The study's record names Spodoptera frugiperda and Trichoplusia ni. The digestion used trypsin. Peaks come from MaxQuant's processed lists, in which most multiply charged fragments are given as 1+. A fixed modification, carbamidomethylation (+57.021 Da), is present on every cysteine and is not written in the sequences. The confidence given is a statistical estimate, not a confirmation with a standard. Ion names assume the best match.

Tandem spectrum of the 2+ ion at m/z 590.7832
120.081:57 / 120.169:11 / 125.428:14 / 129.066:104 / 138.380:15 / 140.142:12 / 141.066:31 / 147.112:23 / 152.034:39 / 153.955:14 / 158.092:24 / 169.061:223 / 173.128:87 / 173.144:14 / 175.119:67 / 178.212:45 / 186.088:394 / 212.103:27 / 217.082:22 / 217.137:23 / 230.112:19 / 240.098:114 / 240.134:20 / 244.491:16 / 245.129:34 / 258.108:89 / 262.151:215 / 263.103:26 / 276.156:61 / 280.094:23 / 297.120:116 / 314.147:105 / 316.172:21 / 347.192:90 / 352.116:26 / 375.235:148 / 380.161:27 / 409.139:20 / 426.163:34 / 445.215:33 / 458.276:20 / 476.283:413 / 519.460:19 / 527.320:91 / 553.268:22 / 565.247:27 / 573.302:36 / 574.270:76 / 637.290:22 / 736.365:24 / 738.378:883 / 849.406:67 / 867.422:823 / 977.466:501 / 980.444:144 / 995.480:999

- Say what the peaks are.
  175.119  y1
262.151  y2
375.235  y3
476.283  y4
738.378  y6
867.422  y7
995.480  y8
186.088  b2
314.147  b3
458.276  y4-H2O
573.302  y5-H2O
849.406  y7-H2O
977.466  y8-H2O
553.268  y9-H2O^2
169.061  b2-NH3
297.120  b3-NH3
426.163  b4-NH3
158.092  a2
217.082  internal DT
230.112  internal QE-CO
240.098  internal QE-H2O
258.108  internal QE
263.103  internal FD
120.081  immonium F

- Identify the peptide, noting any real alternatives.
  GQQEFDTISR
ID confidence: confident, 99%

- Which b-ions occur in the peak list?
  b2 and b3.

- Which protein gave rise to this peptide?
  Sorting nexin-2 isoform X1 (LOC118266055, A0A9R0DPK9, Spodoptera frugiperda), residues 409 to 418; it is shared, with other genes numbering 1.

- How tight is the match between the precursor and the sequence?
  The calculated m/z equals 590.7833; accordingly, the error equals -0.1 ppm.